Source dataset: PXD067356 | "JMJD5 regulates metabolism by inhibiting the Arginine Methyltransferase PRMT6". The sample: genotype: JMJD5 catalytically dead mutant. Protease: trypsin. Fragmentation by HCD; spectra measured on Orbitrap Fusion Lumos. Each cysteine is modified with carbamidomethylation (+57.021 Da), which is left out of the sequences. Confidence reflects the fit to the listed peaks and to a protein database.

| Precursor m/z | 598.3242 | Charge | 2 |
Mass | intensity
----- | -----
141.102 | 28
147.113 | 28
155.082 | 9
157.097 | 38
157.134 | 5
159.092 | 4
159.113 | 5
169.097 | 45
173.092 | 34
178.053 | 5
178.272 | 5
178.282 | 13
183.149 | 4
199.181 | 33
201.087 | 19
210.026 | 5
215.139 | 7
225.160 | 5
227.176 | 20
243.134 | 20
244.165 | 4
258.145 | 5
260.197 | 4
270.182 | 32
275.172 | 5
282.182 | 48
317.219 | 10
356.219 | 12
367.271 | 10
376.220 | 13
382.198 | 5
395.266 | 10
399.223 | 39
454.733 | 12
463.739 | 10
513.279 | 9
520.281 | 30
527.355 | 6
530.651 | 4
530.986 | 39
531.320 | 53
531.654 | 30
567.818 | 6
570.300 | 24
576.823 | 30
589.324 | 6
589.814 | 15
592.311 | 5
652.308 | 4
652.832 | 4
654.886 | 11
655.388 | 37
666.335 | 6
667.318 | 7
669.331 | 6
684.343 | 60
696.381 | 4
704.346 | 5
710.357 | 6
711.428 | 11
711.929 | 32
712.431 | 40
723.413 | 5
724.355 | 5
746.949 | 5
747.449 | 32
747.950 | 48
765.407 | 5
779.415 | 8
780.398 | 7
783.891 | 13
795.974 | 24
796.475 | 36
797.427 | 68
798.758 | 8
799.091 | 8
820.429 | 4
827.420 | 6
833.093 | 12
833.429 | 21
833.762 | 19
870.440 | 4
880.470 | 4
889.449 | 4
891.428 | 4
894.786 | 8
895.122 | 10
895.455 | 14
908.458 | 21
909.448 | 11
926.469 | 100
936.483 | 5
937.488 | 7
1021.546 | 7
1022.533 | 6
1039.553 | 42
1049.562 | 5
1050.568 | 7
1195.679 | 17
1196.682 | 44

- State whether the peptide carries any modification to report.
  Yes, namely carbamylation on the N-terminus.

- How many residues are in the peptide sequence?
  Residues: 10.

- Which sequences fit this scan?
  (+43.01)-LLELNGHTQK (prob. 90%)

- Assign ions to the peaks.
  147.113 y1, 157.097 b1, 258.145 y2-NH3, 270.182 b2, 275.172 y2, 356.219 int. LEL, 376.220 y3, 399.223 b3, 454.733 y8-H2O^2, 463.739 y8^2, 513.279 y4, 520.281 y9^2, 570.300 y5, 589.324 p-H2O^2, 589.814 p-NH3^2, 667.318 y6-NH3, 684.343 y6, 779.415 y7-H2O, 780.398 y7-NH3, 797.427 y7, 820.429 b7, 908.458 y8-H2O, 909.448 y8-NH3, 926.469 y8, 1021.546 y9-H2O, 1022.533 y9-NH3, 1039.553 y9

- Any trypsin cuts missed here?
  The peptide contains none.